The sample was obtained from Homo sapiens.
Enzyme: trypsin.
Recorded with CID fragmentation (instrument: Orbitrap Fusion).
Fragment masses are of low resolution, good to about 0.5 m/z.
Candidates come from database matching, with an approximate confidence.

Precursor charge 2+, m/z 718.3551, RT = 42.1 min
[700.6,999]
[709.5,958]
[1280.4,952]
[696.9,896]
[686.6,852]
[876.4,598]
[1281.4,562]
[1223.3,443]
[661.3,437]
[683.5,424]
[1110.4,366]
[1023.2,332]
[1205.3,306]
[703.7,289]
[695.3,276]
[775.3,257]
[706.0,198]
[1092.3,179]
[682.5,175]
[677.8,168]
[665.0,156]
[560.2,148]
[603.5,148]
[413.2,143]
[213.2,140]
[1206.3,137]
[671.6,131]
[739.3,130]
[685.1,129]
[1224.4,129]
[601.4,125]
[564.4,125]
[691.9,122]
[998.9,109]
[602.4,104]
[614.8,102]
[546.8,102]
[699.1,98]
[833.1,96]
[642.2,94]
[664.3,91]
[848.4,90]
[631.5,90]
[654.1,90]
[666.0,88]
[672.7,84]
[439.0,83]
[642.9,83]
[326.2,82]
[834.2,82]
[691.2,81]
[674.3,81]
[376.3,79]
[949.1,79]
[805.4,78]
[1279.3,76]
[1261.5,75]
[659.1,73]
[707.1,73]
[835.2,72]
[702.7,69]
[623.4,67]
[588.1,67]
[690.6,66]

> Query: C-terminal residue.
Residue: histidine (H).

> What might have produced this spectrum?
(+229.16)-QSTDSGAFSIGH (99%)

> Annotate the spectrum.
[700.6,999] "n/a"
[709.5,958] "p-H2O++"
[1280.4,952] "b11+"
[696.9,896] "n/a"
[686.6,852] "n/a"
[876.4,598] "b7+"
[1281.4,562] "b11+ 13C"
[1223.3,443] "b10+"
[661.3,437] "b4+"
[683.5,424] "n/a"
[1110.4,366] "b9+"
[1023.2,332] "b8+"
[1205.3,306] "n/a"
[703.7,289] "n/a"
[695.3,276] "n/a"
[775.3,257] "y8+"
[706.0,198] "n/a"
[1092.3,179] "n/a"
[682.5,175] "n/a"
[677.8,168] "n/a"
[665.0,156] "n/a"
[560.2,148] "y5+"
[603.5,148] "n/a"
[413.2,143] "y4+"
[213.2,140] "y2+"
[1206.3,137] "n/a"
[671.6,131] "n/a"
[739.3,130] "n/a"
[685.1,129] "n/a"
[1224.4,129] "b10+ 13C"
[601.4,125] "n/a"
[564.4,125] "n/a"
[691.9,122] "n/a"
[998.9,109] "n/a"
[602.4,104] "n/a"
[614.8,102] "n/a"
[546.8,102] "n/a"
[699.1,98] "n/a"
[833.1,96] "n/a"
[642.2,94] "n/a"
[664.3,91] "n/a"
[848.4,90] "a7+"
[631.5,90] "n/a"
[654.1,90] "n/a"
[666.0,88] "n/a"
[672.7,84] "n/a"
[439.0,83] "n/a"
[642.9,83] "n/a"
[326.2,82] "y3+"
[834.2,82] "n/a"
[691.2,81] "n/a"
[674.3,81] "n/a"
[376.3,79] "n/a"
[949.1,79] "n/a"
[805.4,78] "b6+"
[1279.3,76] "n/a"
[1261.5,75] "n/a"
[659.1,73] "n/a"
[707.1,73] "n/a"
[835.2,72] "n/a"
[702.7,69] "n/a"
[623.4,67] "n/a"
[588.1,67] "n/a"
[690.6,66] "n/a"

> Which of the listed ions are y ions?
y2, y3, y4, y5 and y8.